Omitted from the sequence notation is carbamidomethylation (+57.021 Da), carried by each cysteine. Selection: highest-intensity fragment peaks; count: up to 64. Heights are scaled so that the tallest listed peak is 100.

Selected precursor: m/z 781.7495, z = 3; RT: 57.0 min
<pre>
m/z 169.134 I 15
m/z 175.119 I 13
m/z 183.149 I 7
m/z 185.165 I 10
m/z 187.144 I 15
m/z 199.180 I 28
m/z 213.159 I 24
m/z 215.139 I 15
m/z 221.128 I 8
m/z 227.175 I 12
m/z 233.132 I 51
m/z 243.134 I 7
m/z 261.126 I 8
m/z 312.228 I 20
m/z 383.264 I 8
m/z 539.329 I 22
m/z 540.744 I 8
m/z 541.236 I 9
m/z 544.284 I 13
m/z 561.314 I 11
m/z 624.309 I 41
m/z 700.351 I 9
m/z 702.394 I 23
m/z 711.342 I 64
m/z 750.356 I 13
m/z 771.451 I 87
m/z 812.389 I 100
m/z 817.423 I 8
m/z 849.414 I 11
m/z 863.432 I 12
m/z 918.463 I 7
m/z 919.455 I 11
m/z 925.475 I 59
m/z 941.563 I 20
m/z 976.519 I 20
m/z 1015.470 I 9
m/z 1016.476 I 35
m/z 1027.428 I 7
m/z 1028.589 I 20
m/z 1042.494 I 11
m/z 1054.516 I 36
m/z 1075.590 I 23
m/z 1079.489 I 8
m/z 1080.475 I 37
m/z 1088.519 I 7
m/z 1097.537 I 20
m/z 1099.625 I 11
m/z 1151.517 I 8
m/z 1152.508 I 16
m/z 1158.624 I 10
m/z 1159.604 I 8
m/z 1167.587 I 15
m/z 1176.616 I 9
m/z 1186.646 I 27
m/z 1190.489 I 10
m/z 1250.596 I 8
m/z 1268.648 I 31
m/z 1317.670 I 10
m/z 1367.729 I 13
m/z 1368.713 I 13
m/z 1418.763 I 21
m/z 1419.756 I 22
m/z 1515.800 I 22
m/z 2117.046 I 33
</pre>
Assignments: y1 = 175.119 | int. IV-CO = 185.165 | int. TL-CO = 187.144 | a2 = 199.180 | int. IV = 213.159 | int. TL = 215.139 | b2 = 227.175 | int. LE = 243.134 | y5 = 624.309 | y6 = 711.342 | y7 = 812.389 | b8 = 863.432 | y8 = 925.475 | b9 = 976.519 | y9 = 1054.516 | b10 = 1075.590 | b11-H2O = 1158.624 | b11-NH3 = 1159.604 | y10 = 1167.587 | y11 = 1268.648 | y12 = 1367.729 | b13 = 1418.763 | b13 isotope = 1419.756 | y19 = 2117.046
Peptide call: LLNEAQGHIVTLEITSGQTYR (confidence 0.99)
Monoisotopic mass: 2342.2230 Da; Precursor mass error: +1.6 ppm; Cleavages seen: 11 of 20; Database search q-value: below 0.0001; Protein match: Small nuclear ribonucleoprotein Sm D3 (SMACR_03101, A0A8S8ZBY0); Residues: 11-31; Protein's organism: Sordaria macrospora; Neutral mass: 2342.227 Da; Order not shown by the fragments: N3-H8, G17-Y20
Apparently also in the isolation window: M(+15.99)IPSKPM(+15.99)CVEAFTDYPPLGR [z=3] - b2 = 261.126 | y5 = 539.329 | y6 = 702.394 | y7 = 817.423 | y8 = 918.463

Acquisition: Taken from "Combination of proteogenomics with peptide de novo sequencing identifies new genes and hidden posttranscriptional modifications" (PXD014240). Origin (species): Sordaria macrospora. The sample: strain: R19027 (wild type); genotype: wild type; genome: PRJNA391581; material: mycelium; time: 7 days; medium: BMM liquid medium; method: trypsin digestion, pH 8. Proteins were digested with trypsin.